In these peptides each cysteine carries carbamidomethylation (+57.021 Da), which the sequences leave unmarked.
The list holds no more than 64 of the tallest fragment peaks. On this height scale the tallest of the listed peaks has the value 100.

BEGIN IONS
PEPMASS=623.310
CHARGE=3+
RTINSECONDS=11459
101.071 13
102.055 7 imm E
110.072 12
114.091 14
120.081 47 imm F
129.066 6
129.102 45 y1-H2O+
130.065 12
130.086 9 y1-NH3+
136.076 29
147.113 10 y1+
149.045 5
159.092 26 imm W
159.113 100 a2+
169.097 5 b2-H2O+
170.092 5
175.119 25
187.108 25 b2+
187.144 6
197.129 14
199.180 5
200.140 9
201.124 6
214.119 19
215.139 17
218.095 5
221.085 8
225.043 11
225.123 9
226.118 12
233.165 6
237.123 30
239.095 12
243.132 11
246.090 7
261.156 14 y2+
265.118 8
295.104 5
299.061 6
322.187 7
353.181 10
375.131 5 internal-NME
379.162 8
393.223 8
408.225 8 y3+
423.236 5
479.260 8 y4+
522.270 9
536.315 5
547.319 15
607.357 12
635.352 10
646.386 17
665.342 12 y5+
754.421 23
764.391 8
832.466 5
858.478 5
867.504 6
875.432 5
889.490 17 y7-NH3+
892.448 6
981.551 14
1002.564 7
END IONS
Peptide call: SVVNMEWDKIWAFNK via the M+1 peak, possible; else SVVN(+0.98)MEWDKIWAFNK, unlikely
Deamidation and a 13C precursor both add about 1 Da.
From protein: Bifunctional glutamate/proline--tRNA ligase (EPRS1, P07814)
Location: 483-497

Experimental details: Sampled organism(s): Homo sapiens. Conditions of this sample: material: primary fibroblasts; treatment: untreated control; extract: cytoplasmic fraction; method: LC-MS/MS data-dependent, Q Exactive, label-free. Proteins were cut into peptides with trypsin. Frag. method: HCD.